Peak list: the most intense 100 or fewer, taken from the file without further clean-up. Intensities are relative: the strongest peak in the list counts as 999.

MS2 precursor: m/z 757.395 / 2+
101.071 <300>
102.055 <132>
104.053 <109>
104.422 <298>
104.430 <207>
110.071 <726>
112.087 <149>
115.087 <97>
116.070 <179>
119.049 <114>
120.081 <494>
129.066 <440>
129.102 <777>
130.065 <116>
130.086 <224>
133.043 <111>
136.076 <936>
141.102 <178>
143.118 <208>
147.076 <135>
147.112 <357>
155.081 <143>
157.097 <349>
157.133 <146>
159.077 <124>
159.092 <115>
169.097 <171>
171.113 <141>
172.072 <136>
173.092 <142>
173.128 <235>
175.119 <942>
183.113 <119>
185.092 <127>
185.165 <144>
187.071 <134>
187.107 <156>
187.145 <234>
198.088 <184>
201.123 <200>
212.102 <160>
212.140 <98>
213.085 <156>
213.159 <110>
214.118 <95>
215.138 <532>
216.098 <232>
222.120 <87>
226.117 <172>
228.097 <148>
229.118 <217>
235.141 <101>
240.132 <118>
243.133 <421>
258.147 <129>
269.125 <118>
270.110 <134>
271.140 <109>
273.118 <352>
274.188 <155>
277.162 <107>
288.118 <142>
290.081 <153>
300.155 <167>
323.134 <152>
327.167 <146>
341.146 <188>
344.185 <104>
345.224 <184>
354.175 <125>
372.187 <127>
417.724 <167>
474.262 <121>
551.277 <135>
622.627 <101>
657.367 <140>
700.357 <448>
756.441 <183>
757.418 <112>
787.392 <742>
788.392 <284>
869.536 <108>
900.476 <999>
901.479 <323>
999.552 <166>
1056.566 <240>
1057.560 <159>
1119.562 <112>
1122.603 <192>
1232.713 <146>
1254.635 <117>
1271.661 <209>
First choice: IETNGVISPEEAVR, probability 99%
Mods: none
Calculated mass: 1512.7784 Da
Matched intensity: 35%
Bonds covered: 11 of 13
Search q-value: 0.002
Organism: Bordetella bronchiseptica
Neutral mass: 1512.775 Da
Fragment matches: {"900.48": "y8", "175.12": "y1", "787.39": "y7", "215.14": "a2", "700.36": "y6", "243.13": "b2", "273.12": "TNG internal", "901.48": "y8 M+1", "788.39": "y7 M+1", "1056.57": "y10", "1271.66": "y12", "345.22": "y3", "300.16": "EAV internal", "999.55": "y9", "1057.56": "y10 M+1", "274.19": "y2", "112.09": "R-NH3 immonium", "102.06": "E immonium", "372.19": "TNGV internal", "474.26": "y4", "1254.64": "y12-NH3", "271.14": "NGV internal", "344.19": "b3"}

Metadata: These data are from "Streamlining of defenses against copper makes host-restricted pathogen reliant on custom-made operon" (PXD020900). The origin of the sample is Bordetella bronchiseptica. Enzymatic digestion was performed using trypsin. Acquisition was done on Q Exactive.